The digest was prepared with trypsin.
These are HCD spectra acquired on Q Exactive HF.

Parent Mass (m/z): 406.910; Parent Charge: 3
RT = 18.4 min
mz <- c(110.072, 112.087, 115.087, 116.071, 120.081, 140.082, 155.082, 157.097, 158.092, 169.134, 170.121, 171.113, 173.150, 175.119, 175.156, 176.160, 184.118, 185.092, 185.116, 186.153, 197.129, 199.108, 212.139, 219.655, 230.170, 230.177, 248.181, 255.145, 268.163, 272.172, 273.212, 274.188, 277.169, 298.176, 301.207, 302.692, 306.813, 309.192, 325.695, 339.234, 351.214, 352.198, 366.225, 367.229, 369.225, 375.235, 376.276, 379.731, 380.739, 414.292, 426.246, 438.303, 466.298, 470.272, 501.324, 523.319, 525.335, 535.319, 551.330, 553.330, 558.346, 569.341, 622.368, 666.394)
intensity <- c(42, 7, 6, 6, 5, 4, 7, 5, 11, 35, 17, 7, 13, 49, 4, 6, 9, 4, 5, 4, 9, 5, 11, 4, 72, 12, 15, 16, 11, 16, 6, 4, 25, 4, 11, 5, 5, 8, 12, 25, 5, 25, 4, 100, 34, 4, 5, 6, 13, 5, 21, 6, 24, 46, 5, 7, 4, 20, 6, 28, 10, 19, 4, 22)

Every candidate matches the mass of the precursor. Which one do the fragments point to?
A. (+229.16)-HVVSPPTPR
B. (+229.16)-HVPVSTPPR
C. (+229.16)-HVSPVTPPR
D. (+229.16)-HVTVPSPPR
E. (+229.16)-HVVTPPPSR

Choice C ((+229.16)-HVSPVTPPR). The matched b and y ions number 7 for A, 9 for B, 13 for C, 7 for D and 4 for E.

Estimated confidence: 99%
Annotation: 110.072 imm(H), 112.087 imm(R-NH3), 157.097 int. SP-CO, 158.092 y1-NH3, 169.134 int. PV-CO, 171.113 int. TP-CO, 175.119 y1, 184.118 b1^2+, 185.092 int. SP, 185.116 y3^2+, 197.129 int. PV, 199.108 int. TP, 230.170 whole tag, 255.145 y2-NH3, 268.163 b3-H2O^2+, 272.172 y2, 277.169 b3^2+, 298.176 int. PVT, 325.695 b4^2+, 339.234 a1, 351.214 y3-H2O, 352.198 y3-NH3, 366.225 b5-H2O^2+, 367.229 b1, 369.225 y3, 438.303 a2, 466.298 b2, 470.272 y4, 525.335 a3, 535.319 b3-H2O, 551.330 y5-H2O, 553.330 b3, 569.341 y5, 666.394 y6